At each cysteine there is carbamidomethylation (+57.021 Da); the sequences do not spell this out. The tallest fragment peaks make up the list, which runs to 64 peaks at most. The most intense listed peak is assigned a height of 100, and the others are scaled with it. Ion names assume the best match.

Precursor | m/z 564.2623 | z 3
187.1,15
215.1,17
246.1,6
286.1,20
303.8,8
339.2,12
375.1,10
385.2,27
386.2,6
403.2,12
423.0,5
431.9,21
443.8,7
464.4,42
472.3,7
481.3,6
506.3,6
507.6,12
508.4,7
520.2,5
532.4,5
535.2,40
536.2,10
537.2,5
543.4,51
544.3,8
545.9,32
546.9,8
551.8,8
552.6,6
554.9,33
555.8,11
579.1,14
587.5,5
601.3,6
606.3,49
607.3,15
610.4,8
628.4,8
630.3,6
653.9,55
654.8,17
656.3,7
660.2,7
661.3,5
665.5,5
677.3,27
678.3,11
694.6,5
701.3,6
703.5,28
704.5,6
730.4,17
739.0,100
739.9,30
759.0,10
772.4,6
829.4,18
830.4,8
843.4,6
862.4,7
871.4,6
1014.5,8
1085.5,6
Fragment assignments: 246.1 (y2 +AR), 375.1 (y3 +E), 535.2 (y4 +C), 606.3 (y5 +A), 303.8 (y5 2+), 677.3 (y6 +A), 339.2 (y6 2+), 403.2 (y7 2+ +Q), 862.4 (y8 +G), 431.9 (y8 2+), 481.3 (y9 2+ +V), 545.9 (y10 2+ +E), 610.4 (y11 2+ +E), 653.9 (y12 2+ +S), 703.5 (y13 2+ +V), 739.0 (y14 2+ +A), 215.1 (b2 +DV), 286.1 (b3 +A), 385.2 (b4 +V), 601.3 (b6 +SE), 730.4 (b7 +E), 829.4 (b8 +V), 443.8 (b9 2+ +G), 1014.5 (b10 +Q), 507.6 (b10 2+), 1085.5 (b11 +A), 543.4 (b11 2+), 579.1 (b12 2+ +A), 759.0 (b15 2+ +CEA), 660.2 (y6-NH3), 187.1 (a2), 386.2 (b4 isotope), 536.2 (y4 isotope), 607.3 (y5 isotope), 678.3 (y6 isotope), 830.4 (b8 isotope)
Assignment: DVAVSEEVGQAACEAR - 0.99
Modifications: only the fixed ones; Monoisotopic mass: 1689.7628 Da; Precursor error: +1.3 ppm; Share of listed intensity explained: 72%; Backbone bonds with an ion: 14 of 15; Organism: Mus musculus

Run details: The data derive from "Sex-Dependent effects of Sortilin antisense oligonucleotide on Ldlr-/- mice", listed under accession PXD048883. The sample analysed here came from Mus musculus. Sample conditions: material: aortic arch; genotype: Ldlr knockout; medium: high-fat diet; time: 15 weeks of treatment; treatment: control antisense oligonucleotide (ASO-CT). For digestion, trypsin was used. The mass spectrometer used was Orbitrap Fusion Lumos, with CID as the fragmentation method. Fragment m/z values are accurate only to about 0.5.